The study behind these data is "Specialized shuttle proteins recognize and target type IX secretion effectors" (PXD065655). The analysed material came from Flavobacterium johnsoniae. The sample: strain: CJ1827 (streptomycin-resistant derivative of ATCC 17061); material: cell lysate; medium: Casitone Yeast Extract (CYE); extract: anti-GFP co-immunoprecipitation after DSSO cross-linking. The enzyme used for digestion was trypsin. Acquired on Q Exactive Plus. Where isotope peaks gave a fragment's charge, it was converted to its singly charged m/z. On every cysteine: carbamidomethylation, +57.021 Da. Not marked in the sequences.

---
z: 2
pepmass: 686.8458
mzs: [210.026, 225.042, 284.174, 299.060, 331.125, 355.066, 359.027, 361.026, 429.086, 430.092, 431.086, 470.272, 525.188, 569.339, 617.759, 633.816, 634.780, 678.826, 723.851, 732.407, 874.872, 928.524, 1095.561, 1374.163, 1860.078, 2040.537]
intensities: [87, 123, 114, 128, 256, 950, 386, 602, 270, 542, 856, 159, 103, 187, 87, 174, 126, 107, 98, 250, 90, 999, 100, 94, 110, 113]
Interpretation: SGGENPVYVSVHK (very strong)
Intensity explained: 29%
Bond coverage: 6 of 12
Precursor neutral mass: 1371.677 Da
Peak labels:
284.17: y2
331.13: b4
470.27: y4
525.19: b6-NH3
569.34: y5
732.41: y6
928.52: y8